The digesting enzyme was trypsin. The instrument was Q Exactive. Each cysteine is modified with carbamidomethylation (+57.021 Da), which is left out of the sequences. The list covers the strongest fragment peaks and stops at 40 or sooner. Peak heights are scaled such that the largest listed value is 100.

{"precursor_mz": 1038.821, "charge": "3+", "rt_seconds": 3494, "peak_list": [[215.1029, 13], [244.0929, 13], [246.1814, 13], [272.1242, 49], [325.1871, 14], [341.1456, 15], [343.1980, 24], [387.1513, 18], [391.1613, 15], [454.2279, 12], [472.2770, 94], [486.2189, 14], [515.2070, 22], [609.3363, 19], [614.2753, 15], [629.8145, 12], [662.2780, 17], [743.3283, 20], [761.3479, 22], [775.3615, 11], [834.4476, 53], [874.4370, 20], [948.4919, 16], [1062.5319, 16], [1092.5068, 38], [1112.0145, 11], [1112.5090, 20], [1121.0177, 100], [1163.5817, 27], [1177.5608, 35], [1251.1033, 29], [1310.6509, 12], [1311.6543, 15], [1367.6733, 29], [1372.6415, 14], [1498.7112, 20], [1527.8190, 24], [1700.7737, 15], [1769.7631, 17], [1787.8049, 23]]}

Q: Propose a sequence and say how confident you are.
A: VDGVDGAFIGPADLSSDMGFTNNPQHPEVK
Confidence in the match: confident
Alternative assignments: n/a

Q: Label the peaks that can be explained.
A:
* 246.18 = y2
* 472.28 = y4
* 609.34 = y5
* 834.45 = y7
* 948.49 = y8
* 1062.53 = y9
* 1163.58 = y10
* 1310.65 = y11
* 1367.67 = y12
* 1498.71 = y13
* 1700.77 = y15
* 1787.80 = y16
* 1092.51 = y20^2+
* 1121.02 = y21^2+
* 1177.56 = y22^2+
* 1251.10 = y23^2+
* 1372.64 = y26^2+
* 215.10 = b2
* 272.12 = b3
* 486.22 = b5
* 614.28 = b7
* 761.35 = b8
* 874.44 = b9
* 1112.01 = y21-H2O^2+
* 1112.51 = y21-NH3^2+
* 244.09 = int. DGA
* 341.15 = int. GPAD
* 387.15 = int. DGVD
* 391.16 = int. DGAF
* 1311.65 = y11 iso1

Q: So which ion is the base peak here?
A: The signal at m/z 1121.0177 corresponds to y21^2+, namely the last 21 residues (GPADLSSDMGFTNNPQHPEVK), charge 2+.

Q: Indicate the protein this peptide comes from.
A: 4-hydroxy-2-oxoheptanedioate aldolase (hpaI, A0A6L9JG03), residues 166 to 195.